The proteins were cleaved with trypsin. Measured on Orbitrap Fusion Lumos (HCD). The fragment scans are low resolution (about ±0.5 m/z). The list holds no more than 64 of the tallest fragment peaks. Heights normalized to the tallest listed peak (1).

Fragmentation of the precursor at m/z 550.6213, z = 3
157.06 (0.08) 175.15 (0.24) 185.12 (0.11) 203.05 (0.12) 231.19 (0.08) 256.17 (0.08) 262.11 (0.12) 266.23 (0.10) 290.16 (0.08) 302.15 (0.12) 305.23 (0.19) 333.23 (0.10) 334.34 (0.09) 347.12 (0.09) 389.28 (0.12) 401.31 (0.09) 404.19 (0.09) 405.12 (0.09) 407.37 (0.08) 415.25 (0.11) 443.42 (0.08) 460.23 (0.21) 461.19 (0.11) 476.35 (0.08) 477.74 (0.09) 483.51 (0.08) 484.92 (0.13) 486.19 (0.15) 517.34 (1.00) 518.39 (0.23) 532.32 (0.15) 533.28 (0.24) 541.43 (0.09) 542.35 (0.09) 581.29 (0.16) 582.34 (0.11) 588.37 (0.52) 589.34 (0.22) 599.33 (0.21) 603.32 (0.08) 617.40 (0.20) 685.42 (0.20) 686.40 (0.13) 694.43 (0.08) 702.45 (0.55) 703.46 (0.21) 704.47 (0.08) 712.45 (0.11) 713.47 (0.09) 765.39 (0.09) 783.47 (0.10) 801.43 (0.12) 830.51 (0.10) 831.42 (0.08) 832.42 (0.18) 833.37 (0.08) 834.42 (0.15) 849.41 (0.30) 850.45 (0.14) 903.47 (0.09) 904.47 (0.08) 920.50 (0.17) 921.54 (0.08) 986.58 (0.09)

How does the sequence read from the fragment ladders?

The precursor sits at m/z 550.6213 with charge 3+, so the neutral mass is 1648.842 Da.

We read the y series from the C-terminus, starting from water plus a proton (19.018):
y1 175.15: +156.13 = R
y2 290.16: +115.01 = D
y3 389.28: +99.12 = V
y4 460.23: +70.95 = A
y5 517.34: +57.11 = G
y6 588.37: +71.03 = A
y7 702.45: +114.08 = N
y8 849.41: +146.96 = F
y9 920.50: +71.09 = A
Intact peptide (MH+) less the final y ion: 729.35 = unidentified residues

b series, N-terminal end first, starting from the mass of a proton (1.007):
b2 203.05: +202.04 = a gap consistent with A + M, or C + V, or D + S, or T + T
b 801.43: +598.38 = unidentified residues

Across the two ladders, b 203.05 to the complement of y 920.50: 527.31 = unidentified residues

Together the steps give [202.04][527.31]AFNAGAVDR, with each open stretch written as its mass.

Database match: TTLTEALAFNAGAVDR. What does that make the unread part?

TT weighs 202.095, for the gap of 202.04.
LTEAL weighs 527.296, for the gap of 527.31.
Its calculated mass is 1648.842 Da, and the precursor gives 1648.842.

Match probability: 99%
Marked peaks:
mz,ion
175.15,y1
290.16,y2
389.28,y3
460.23,y4
517.34,y5
588.37,y6
702.45,y7
849.41,y8
920.50,y9
203.05,b2
801.43,b8
401.31,b8^2
157.06,y1-H2O
185.12,b2-H2O
599.33,b6-H2O
712.45,b7-H2O
783.47,b8-H2O
617.40,b6 or y12^2
518.39,y5 iso1
589.34,y6 iso1
703.46,y7 iso1
850.45,y8 iso1
921.54,y9 iso1